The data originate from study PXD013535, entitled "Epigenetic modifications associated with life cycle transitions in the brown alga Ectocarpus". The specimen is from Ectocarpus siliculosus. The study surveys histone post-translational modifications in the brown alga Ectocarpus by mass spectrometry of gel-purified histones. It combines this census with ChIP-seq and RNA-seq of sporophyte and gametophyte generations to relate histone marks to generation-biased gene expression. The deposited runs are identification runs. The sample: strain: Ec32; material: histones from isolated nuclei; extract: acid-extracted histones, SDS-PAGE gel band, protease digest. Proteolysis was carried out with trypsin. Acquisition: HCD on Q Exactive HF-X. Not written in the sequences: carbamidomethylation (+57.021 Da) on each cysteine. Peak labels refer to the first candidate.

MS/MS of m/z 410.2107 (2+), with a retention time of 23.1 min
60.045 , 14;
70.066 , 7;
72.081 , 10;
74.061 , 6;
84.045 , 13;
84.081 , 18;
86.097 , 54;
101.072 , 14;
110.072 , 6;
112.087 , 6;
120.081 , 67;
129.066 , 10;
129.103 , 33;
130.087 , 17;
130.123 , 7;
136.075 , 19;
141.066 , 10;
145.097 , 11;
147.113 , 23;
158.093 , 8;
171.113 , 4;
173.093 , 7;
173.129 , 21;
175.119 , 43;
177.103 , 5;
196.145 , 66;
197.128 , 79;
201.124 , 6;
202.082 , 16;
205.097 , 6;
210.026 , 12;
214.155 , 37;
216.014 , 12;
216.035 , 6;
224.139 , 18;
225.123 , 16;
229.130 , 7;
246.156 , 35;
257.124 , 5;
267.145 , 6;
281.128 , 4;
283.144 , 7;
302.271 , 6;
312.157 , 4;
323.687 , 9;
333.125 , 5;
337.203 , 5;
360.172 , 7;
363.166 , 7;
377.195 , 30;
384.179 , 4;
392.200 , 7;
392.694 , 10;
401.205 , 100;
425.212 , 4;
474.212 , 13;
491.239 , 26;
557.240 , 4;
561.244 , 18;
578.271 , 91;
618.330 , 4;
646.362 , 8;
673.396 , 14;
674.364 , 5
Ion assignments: 60.045 is imm(S), 84.045 is imm(Q-NH3), 86.097 is imm(L/I), 101.072 is a1, 112.087 is imm(R-NH3), 158.093 is y1-NH3, 173.129 is internal-LS-CO, 175.119 is y1, 201.124 is internal-LS, 202.082 is internal-SN, 214.155 is a2, 224.139 is b2-H2O, 225.123 is b2-NH3, 229.130 is y2-NH3, 246.156 is y2, 281.128 is y5-NH3 2+, 312.157 is b3-NH3, 333.125 is internal-SNM, 360.172 is y3-NH3, 377.195 is y3, 401.205 is precursor-H2O 2+, 425.212 is b4-H2O, 474.212 is y4-NH3, 491.239 is y4, 557.240 is b5-NH3, 561.244 is y5-NH3, 578.271 is y5
Best match: QLSNMAR (prob. 0.99)
Calculated mass: 818.4069 Da | Intensity explained: 54% | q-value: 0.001 | Protein match: PDZ domain-containing protein (Esi_0082_0088, D8LTE7) | Position in protein: 67-73 | Residues the ladder does not order: Q1-L2